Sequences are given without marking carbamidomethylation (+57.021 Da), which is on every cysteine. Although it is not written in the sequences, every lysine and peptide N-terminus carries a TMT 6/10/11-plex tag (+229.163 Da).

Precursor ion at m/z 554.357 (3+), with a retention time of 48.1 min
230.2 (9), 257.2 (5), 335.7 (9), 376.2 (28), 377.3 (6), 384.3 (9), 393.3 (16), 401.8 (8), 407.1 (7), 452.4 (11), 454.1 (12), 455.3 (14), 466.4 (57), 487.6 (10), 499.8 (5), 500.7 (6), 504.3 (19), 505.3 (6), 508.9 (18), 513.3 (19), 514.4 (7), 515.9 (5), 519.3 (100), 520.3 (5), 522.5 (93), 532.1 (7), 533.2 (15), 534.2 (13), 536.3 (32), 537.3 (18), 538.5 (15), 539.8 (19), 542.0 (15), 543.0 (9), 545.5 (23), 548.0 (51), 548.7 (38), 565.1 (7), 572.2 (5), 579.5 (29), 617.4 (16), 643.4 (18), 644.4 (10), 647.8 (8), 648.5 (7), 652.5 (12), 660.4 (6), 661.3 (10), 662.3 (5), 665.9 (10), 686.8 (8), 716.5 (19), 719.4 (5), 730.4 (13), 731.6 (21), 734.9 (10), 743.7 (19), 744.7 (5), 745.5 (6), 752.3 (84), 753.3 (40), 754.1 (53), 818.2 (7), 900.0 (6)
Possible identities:
#1 TKNELLQK: high
PTMs: only the fixed ones
Matched intensity: 22%
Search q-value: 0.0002
Source protein: Mediator of RNA polymerase II transcription subunit 9 (MED9, Q9NWA0)
Protein positions: 127-134
Measured neutral mass: 1660.049 Da
Fragment annotation: {"376.2": "y1", "504.3": "y2", "617.4": "y3", "730.4": "y4", "487.6": "y6^2+", "665.9": "y7^2+", "401.8": "b3^2+", "466.4": "b4^2+", "579.5": "b6^2+", "643.4": "b7^2+", "660.4": "a2", "548.7": "p-18^3+", "377.3": "y1 13C", "505.3": "y2 13C"}

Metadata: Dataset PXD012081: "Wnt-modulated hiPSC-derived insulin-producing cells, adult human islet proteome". Sample organism: Homo sapiens. Sample conditions: run type: fraction series; material: hiPSC-derived pancreatic endocrine cells and adult pancreatic islets (mixed in TMT pool); extract: basic pH reversed-phase peptide fraction. The enzyme used for digestion was trypsin. Instrument: Orbitrap Fusion; fragmentation: CID. Expect fragment mass errors of up to 0.5 m/z.